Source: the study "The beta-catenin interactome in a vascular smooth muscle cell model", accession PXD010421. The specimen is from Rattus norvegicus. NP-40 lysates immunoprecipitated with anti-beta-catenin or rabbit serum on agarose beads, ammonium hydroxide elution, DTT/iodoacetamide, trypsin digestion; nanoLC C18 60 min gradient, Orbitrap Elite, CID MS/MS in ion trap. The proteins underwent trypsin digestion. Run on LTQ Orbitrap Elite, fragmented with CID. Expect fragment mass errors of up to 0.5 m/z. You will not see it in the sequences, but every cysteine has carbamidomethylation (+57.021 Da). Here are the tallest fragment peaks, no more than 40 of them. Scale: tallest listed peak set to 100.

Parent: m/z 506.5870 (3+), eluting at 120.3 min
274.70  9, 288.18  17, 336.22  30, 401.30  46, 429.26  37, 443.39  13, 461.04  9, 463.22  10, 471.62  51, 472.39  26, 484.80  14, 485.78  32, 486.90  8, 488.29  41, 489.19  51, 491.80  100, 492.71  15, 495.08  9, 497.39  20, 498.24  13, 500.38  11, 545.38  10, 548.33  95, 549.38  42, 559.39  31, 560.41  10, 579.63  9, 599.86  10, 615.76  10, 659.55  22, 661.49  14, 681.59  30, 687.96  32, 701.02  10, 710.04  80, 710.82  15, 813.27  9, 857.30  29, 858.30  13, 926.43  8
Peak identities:
- 274.70: y4^2+
- 288.18: y2
- 336.22: b6^2+
- 401.30: y3
- 429.26: b7^2+
- 485.78: b8^2+
- 548.33: y4
- 559.39: b9^2+
- 599.86: y9^2+
- 615.76: b10^2+
- 661.49: y5
- 681.59: y10^2+
- 701.02: y11-H2O^2+
- 710.04: y11^2+
- 857.30: b7
- 858.30: b7 M+1
ID: VGYTPDWIFLLR and a calcium ion in place of two protons (+37.947 Da), position not fixed by the fragments, 90%
Protein match: Clathrin heavy chain 1 (Cltc, P11442)
Species: Rattus norvegicus